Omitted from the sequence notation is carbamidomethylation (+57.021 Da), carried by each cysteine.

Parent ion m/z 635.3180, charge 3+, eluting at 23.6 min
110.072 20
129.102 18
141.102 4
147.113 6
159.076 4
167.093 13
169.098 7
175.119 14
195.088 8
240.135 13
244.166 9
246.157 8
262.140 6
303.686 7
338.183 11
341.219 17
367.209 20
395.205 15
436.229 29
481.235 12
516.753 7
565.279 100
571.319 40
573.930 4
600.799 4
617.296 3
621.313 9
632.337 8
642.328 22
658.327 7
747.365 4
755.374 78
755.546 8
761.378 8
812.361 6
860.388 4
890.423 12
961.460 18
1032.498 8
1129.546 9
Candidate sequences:
1. SLGHPEPLSN(+0.98)GRPQGNSR (prob. 0.85)
Modifications: deamidation on N10; Calculated mass: 1902.9296 Da; Precursor mass error: +1.3 ppm; Share of listed intensity explained: 36%; Bonds covered: 5 of 17; Source protein: Presenilin-1 (PSEN1, P49768); Protein's organism: Homo sapiens; Residues the ladder does not order: S1-H4, P5-E6, P7-N10, G11-R12, P13-S17
Fragment matches: 110.072 [immonium H], 175.119 [y1], 240.135 [b3-H2O], 367.209 [a4], 395.205 [b4], 436.229 [y8^2], 642.328 [y12^2], 658.327 [y6], 755.374 [y14^2]

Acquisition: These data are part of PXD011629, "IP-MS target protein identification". Proteins were proteolysed with trypsin. The method of fragmentation was HCD.